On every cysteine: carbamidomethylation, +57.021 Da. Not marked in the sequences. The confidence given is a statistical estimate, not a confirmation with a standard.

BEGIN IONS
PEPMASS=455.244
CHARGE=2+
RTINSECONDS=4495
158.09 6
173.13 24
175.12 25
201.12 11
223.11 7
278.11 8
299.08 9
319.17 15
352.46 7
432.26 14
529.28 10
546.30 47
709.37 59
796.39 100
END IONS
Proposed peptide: ISYNLGSR (99%)
Mods: none
Molecular formula: C39H64N12O13
Termini: one end was not made by the enzyme
Residues whose order the peaks leave open: G6-S7
Fragment matches: y1-17 = 158.09, a2 = 173.13, y1 = 175.12, b2 = 201.12, YN internal = 278.11, y3 = 319.17, y4 = 432.26, y5-17 = 529.28, y5 = 546.30, y6 = 709.37, y7 = 796.39

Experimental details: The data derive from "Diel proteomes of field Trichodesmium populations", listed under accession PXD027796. Sample conditions: organism: Trichodesmium; material: colonies of mixed morphology; setting: open ocean surface, subtropical Atlantic; extract: SDS protein extract, tryptic digest. Proteins were cut into peptides with trypsin. Note that the instrument was Q Exactive HF.